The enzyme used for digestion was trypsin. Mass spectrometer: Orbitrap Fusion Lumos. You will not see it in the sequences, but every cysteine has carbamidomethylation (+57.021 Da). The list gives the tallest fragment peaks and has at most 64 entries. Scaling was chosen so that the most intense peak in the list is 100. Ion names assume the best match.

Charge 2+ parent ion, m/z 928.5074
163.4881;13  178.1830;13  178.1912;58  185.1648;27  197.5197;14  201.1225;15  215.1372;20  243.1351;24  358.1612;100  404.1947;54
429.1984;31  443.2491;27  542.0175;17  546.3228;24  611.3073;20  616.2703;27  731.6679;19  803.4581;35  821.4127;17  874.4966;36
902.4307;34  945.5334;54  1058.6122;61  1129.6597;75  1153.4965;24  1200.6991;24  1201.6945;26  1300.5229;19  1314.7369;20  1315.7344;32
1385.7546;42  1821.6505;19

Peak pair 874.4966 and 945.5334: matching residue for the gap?
For a gap of 71.0368, the match is alanine (A), with residue mass 71.0371.

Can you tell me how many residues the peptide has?
Its length is 19 residues.

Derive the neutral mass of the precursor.
Taking the proton mass 1.00728 off the m/z and then multiplying by 2 gives 1855.000 Da.

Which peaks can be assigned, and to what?
| m/z | ion |
|---|---|
| 546.3228 | y(5) |
| 803.4581 | y(8) |
| 874.4966 | y(9) |
| 945.5334 | y(10) |
| 1058.6122 | y(11) |
| 1129.6597 | y(12) |
| 1200.6991 | y(13) |
| 1314.7369 | y(14) |
| 1385.7546 | y(15) |
| 243.1351 | b(2) |
| 358.1612 | b(3) |
| 201.1225 | y(2)-17 |
| 215.1372 | a(2) |
| 429.1984 | int. EDIA |
| 1201.6945 | y(13) M+1 |
| 1315.7344 | y(14) M+1 |

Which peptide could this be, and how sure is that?
LEDIANAALAASAVTQVAK, 99%

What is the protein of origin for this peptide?
Sec1 family domain-containing protein 1 (SCFD1, Q8WVM8), residues 127 to 145.

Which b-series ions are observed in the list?
b2 and b3.